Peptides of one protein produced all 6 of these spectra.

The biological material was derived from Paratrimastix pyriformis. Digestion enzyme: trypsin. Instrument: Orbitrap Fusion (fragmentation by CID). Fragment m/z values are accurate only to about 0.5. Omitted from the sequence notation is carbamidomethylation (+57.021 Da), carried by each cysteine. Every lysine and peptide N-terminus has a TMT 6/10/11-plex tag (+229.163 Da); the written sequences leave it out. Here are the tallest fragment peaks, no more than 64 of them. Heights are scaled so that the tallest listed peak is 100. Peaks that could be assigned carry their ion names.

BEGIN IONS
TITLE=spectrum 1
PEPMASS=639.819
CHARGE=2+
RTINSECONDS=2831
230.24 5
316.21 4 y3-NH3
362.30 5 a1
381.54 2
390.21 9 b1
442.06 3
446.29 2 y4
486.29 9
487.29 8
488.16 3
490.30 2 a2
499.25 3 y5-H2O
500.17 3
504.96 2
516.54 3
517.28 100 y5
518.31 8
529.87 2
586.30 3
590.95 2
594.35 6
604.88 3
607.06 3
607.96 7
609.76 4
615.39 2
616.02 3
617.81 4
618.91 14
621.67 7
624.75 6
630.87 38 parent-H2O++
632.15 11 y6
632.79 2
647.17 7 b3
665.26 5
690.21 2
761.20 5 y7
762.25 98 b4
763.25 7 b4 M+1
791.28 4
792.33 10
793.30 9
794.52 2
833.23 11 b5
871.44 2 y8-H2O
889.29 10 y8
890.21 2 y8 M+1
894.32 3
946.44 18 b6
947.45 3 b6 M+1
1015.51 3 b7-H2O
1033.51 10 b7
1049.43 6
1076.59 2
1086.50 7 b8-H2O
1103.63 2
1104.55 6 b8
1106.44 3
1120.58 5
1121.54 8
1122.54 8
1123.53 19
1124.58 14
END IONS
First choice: CQEDALSAR (prob. 0.99)

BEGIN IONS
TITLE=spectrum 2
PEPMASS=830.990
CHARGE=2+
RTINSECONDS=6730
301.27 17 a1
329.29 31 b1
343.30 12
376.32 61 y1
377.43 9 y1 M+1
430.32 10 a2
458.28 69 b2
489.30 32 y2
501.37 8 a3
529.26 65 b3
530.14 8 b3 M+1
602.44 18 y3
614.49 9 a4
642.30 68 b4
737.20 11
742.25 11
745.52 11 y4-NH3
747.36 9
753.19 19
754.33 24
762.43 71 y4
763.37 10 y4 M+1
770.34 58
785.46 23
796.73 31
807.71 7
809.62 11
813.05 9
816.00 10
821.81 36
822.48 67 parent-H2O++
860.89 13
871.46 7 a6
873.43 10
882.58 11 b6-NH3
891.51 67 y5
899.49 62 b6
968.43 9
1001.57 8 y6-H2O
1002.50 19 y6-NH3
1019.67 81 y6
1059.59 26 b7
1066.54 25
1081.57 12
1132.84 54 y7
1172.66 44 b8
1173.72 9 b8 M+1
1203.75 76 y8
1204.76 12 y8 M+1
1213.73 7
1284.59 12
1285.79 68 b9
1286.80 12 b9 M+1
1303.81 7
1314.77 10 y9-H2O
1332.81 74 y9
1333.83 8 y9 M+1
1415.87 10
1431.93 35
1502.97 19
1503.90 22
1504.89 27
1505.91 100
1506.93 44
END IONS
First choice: VEALQECLLK (prob. 0.99)

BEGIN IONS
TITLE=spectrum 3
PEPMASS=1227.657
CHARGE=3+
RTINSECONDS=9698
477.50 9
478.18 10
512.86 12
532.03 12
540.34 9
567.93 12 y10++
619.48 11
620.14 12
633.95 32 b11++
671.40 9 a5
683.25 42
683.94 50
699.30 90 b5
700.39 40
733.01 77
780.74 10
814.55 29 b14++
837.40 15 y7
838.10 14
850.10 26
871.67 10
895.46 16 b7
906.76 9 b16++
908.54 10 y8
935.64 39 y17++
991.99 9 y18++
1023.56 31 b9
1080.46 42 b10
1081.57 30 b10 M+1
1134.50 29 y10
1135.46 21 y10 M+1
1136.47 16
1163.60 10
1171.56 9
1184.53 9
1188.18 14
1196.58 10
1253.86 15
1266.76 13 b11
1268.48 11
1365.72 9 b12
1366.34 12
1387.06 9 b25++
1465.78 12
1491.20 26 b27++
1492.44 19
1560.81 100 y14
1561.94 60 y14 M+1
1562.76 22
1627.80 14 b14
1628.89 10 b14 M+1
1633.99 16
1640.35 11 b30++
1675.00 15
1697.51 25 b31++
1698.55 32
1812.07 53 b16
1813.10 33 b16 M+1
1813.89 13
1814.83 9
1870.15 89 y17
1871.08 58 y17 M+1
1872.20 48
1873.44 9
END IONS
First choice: ADSPVPVGAGWVVYALPVLPTEVPEAHPEADLR (prob. 0.99)

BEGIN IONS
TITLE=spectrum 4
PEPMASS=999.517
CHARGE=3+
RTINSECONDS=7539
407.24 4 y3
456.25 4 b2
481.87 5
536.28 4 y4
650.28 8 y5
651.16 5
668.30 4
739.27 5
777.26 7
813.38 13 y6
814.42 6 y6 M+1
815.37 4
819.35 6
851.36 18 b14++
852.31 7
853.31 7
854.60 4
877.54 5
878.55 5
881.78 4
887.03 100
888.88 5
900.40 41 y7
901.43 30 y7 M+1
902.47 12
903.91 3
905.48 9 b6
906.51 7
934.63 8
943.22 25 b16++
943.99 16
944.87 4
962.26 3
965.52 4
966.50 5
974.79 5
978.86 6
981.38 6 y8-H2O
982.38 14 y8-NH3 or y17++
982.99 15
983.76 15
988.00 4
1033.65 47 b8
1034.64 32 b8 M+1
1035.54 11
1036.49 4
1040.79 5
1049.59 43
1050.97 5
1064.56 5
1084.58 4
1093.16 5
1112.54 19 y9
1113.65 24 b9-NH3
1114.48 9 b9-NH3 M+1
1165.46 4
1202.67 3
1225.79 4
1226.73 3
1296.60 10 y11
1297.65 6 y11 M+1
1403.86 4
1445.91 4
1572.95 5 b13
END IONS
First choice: IIASYQGAPADQQQAIIVSYNETMR (prob. 0.99)

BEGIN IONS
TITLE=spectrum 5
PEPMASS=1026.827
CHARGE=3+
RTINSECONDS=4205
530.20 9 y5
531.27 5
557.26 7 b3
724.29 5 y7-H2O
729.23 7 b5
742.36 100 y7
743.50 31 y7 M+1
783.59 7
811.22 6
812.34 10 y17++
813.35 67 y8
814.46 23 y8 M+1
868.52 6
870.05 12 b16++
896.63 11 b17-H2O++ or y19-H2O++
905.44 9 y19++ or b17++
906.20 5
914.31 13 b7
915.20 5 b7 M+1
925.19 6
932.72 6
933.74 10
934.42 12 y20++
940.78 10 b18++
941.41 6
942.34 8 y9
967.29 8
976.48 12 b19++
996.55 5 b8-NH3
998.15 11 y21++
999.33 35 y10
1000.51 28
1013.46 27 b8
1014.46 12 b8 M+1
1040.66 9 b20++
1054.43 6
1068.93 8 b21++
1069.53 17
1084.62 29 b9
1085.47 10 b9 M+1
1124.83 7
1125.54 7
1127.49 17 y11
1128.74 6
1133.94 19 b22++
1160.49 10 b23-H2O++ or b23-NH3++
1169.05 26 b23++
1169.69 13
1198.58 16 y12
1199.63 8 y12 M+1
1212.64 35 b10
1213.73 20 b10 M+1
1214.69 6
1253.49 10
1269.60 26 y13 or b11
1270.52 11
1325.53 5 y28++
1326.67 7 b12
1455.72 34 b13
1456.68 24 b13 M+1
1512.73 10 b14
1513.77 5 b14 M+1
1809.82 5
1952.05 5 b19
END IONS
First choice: QAQGDGQVAQGGEGPEAAAQGEAPDGGLQR (prob. 0.99)

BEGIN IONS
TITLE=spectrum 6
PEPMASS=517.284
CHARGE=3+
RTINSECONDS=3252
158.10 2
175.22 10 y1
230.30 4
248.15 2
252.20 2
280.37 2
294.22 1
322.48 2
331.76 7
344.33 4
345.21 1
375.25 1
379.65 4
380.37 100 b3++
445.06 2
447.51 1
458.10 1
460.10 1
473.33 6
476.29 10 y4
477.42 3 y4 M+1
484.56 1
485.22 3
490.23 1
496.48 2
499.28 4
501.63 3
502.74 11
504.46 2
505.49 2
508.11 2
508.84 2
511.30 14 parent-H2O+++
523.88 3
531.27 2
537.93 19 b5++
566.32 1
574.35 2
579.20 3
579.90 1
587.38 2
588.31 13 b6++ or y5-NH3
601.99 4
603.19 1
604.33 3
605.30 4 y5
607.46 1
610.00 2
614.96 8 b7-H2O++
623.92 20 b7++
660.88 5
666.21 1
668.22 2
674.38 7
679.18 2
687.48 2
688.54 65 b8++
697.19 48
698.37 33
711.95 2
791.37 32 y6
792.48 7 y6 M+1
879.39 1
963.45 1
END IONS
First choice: KGDWETAER (prob. 0.99)

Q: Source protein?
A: E3 ubiquitin-protein ligase (PAPYR_5673, A0ABQ8UGX6).